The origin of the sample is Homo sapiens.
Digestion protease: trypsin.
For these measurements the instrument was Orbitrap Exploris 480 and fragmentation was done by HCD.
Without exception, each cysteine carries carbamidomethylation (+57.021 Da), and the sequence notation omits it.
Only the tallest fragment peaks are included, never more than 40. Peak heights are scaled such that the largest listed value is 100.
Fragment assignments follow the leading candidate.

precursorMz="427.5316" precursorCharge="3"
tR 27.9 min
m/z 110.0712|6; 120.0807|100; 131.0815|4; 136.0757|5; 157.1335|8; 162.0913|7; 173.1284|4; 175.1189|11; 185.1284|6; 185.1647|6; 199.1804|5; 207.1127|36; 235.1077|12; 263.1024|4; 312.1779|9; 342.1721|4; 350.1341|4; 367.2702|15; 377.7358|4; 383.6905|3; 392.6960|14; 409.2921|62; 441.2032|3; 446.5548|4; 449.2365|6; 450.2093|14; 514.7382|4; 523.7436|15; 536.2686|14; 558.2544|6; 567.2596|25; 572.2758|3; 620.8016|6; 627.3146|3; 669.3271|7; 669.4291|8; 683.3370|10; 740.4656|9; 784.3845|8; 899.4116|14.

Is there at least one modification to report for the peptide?
Negative.

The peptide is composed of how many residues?
A total of 10 residues.

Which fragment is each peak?
110.0712 (immonium H) | 120.0807 (immonium F) | 175.1189 (y1) | 207.1127 (a2) | 235.1077 (b2) | 263.1024 (internal FD) | 312.1779 (y2) | 342.1721 (y5 2+) | 350.1341 (internal SFD) | 383.6905 (y6-H2O 2+) | 392.6960 (y6 2+) | 441.2032 (y7-H2O 2+) | 449.2365 (y3) | 450.2093 (y7 2+) | 514.7382 (y8-H2O 2+) | 523.7436 (y8 2+) | 536.2686 (y4) | 558.2544 (y9-H2O 2+) | 567.2596 (y9 2+) | 683.3370 (y5) | 784.3845 (y6) | 899.4116 (y7)

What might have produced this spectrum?
1) FSFDTFSHHR, 99%

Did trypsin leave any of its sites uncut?
None present.